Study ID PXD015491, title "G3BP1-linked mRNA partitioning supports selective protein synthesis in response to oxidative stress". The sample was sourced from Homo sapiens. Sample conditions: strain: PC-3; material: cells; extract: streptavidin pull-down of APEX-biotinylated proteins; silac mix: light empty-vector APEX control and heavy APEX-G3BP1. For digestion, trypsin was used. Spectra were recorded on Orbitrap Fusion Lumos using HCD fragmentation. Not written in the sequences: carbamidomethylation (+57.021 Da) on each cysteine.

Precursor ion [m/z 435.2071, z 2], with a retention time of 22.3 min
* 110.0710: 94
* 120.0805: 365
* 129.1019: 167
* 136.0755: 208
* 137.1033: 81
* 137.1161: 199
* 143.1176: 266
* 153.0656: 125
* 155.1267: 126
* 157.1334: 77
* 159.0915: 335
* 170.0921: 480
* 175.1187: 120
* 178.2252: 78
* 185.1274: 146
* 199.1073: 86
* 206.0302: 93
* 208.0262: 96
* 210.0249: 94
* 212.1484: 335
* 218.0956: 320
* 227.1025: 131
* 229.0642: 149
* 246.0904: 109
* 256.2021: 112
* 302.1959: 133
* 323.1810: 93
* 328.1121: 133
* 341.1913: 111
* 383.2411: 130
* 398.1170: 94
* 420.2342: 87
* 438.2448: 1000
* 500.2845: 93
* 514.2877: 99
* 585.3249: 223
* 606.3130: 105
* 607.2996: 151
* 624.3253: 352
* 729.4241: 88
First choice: NMWPEGK(+8)
Reliability: secure
Formula: C32[13C]6H56N8[15N]2O11S; Calculated monoisotopic mass: 868.3993 Da; Explained intensity: 51%; Bonds covered: 5 of 6; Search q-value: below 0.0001; From protein: Unconventional myosin-Id (MYO1D, O94832); Neutral mass: 868.400 Da; Residues the ladder does not order: N1-M2
Marked peaks: 137.1161 -> y1-H2O+, 155.1267 -> y1+, 159.0915 -> immonium W, 199.1073 -> PE-CO internal, 212.1484 -> y2+, 218.0956 -> a2+, 227.1025 -> PE internal, 229.0642 -> b2-NH3+, 246.0904 -> b2+, 323.1810 -> y3-H2O+, 341.1913 -> y3+, 420.2342 -> y4-H2O+, 438.2448 -> y4+, 606.3130 -> y5-H2O+, 607.2996 -> y5-NH3+, 624.3253 -> y5+